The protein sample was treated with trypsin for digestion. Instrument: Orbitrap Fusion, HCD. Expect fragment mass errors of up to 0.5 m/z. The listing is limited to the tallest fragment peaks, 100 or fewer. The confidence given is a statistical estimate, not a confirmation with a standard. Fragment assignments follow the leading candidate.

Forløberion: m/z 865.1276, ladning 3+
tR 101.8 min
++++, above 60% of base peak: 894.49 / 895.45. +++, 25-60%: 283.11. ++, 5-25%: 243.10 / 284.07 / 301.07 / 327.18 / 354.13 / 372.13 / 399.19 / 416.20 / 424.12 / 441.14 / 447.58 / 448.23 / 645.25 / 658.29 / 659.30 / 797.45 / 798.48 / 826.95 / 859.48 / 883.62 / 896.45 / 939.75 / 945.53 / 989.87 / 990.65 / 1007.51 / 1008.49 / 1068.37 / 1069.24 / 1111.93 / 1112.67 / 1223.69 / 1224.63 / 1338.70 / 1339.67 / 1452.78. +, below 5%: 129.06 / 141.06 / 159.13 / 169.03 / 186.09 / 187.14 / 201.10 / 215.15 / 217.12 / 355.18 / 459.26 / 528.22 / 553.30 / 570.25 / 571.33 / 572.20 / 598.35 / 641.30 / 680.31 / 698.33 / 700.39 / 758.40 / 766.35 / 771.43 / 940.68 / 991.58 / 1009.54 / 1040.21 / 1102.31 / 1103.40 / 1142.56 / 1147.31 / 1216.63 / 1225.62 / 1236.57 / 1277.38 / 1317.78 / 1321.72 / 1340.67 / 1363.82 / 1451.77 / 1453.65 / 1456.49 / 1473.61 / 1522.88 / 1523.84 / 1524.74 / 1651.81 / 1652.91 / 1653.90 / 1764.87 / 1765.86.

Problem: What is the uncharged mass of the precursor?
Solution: 2592.361 Da, the result of (m/z minus 1.00728) times 3.

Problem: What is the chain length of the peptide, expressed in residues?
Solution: It contains 25 residues.

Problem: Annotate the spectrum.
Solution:
y4	416.20
y6	700.39
y7	797.45
y8	894.49
y8(2+)	448.23
y9	1007.51
y11	1223.69
y12	1338.70
y13	1451.77
y14	1522.88
y15	1651.81
y16	1764.87
y17(2+)	939.75
y18(2+)	989.87
y20(2+)	1068.37
y21(2+)	1111.93
y22(2+)	1147.31
b2	187.14
b3	301.07
b4	372.13
b5	459.26
b12	1142.56
b15	1473.61
y1-H2O	129.06
y2-NH3	201.10
b2-H2O	169.03
b3-H2O	283.11
b4-H2O	354.13
b5-H2O	441.14
b8-H2O	698.33
a2	159.13
y7+i	798.48
y8+i	895.45
y9+i	1008.49
y11+i	1224.63
y12+i	1339.67
y15+i	1652.91

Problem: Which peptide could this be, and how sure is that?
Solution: EGNASGVTLLEALDCIIPPQRPTAK
Confidence in the match: firm, 99%
Competing matches: nothing close

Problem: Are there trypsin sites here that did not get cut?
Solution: None present.

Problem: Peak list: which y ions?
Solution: y4, y6, y7, y8, y9, y11, y12, y13, y14, y15, y16, y17, y18, y20, y21 and y22.